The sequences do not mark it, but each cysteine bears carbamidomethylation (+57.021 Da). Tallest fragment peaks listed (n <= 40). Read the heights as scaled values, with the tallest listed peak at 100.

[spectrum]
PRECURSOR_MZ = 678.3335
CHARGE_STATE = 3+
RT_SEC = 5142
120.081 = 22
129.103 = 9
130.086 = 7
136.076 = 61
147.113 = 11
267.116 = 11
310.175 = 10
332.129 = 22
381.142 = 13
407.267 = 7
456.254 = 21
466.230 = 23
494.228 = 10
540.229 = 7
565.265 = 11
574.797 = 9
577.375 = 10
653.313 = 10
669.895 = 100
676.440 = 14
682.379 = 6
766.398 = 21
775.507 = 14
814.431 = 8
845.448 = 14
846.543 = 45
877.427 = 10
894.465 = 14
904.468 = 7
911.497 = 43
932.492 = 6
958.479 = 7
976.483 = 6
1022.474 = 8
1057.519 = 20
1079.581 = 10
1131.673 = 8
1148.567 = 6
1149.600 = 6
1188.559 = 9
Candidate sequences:
  EKDPVLYMYQLLDDYK [fairly high]
Elemental formula: C94H141N19O29S | Matched intensity: 31% | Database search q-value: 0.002 | Protein: Spindlin-1 (Spin1, Q61142) | Residues: 171-186 | Taxon: Mus musculus | Cleavage: one end was not made by the enzyme | Order not shown by the fragments: E1-L6, Y9-Q10
Peak annotations:
147.113 → y(1) +K
310.175 → y(2) +Y
540.229 → y(4) +DD
653.313 → y(5) +L
766.398 → y(6) +L
1057.519 → y(8) +YQ
1188.559 → y(9) +M
682.379 → b(6)
845.448 → b(7) +Y
976.483 → b(8) +M
129.103 → y(1)-H2O
130.086 → y(1)-NH3
877.427 → y(7)-NH3
136.076 → Y immonium

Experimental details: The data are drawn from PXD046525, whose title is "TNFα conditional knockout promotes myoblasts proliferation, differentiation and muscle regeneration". The sample analysed here came from Mus musculus. Experimental condition: material: primary myoblasts; genotype: floxed control (Tnf flox); time: 2 days differentiation; extract: nuclear protein fraction. Protein cleavage by trypsin. Spectra were acquired by HCD fragmentation; the instrument was Orbitrap Exploris 480.